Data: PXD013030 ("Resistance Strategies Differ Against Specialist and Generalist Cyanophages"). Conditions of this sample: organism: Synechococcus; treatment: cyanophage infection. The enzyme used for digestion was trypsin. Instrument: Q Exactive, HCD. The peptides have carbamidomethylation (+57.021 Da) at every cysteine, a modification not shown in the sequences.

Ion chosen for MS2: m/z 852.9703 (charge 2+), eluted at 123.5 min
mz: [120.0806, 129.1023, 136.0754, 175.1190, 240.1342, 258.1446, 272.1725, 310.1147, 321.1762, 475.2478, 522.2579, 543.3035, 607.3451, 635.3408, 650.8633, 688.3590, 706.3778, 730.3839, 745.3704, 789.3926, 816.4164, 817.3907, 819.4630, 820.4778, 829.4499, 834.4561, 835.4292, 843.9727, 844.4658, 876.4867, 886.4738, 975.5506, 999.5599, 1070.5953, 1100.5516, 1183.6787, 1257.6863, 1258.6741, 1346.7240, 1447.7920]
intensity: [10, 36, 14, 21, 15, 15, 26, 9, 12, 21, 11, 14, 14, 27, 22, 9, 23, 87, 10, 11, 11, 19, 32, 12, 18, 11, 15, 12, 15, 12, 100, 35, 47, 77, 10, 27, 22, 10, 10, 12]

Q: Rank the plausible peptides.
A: KETYIALGVPTQSAAR
Estimated probability: 99%
Runners-up: nothing close

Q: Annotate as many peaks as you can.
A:
136.0754 → imm Y
175.1190 → y1
240.1342 → b2-H2O
258.1446 → b2
522.2579 → b4
607.3451 → a5
635.3408 → b5
706.3778 → b6
730.3839 → y7
819.4630 → b7
829.4499 → y8
876.4867 → b8
886.4738 → y9
975.5506 → b9
999.5599 → y10
1070.5953 → y11
1183.6787 → y12
1447.7920 → y14

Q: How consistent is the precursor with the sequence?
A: From the calculated m/z, 852.9676, an error of +3.2 ppm follows.